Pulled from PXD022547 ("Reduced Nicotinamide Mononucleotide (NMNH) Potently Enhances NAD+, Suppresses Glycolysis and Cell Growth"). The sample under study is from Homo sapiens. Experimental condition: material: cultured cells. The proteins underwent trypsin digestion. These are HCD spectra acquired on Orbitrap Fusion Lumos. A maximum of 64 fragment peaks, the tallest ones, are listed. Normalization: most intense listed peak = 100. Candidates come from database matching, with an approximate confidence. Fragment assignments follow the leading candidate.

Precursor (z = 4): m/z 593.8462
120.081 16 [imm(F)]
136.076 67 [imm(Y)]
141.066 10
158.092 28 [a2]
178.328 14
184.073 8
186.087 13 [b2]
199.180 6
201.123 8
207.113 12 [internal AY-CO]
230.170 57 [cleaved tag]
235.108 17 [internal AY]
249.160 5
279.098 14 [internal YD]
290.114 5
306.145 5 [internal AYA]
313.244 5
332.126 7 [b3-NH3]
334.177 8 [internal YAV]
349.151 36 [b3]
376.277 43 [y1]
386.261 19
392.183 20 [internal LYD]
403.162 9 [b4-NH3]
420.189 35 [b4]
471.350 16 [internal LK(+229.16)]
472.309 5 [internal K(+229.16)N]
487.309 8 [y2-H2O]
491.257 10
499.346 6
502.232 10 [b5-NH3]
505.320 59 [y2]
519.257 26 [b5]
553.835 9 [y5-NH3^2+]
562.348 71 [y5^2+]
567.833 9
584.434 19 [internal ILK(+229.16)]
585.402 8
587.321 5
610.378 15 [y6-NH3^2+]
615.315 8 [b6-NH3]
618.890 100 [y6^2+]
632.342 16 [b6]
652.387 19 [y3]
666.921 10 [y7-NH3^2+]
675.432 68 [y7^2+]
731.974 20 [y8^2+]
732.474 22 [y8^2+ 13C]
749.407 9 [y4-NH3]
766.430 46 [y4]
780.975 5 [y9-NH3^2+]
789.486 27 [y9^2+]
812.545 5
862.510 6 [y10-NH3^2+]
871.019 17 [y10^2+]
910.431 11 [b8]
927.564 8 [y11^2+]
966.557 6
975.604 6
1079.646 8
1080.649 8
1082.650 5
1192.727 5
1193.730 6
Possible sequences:
#1 NAYAVLYDIILK(+229.16)NFEK(+229.16)	99%
Modified residues: a TMT 6/10/11-plex tag on K12 and a TMT 6/10/11-plex tag on K16
Precursor mass error: -0.0 ppm
Share of listed intensity explained: 86%
Protein match: Proteasome activator complex subunit 1 (PSME1, Q06323)
Position in protein: 221-236
Neutral mass: 2371.356 Da
Order not fixed by the main ion series: N1-A2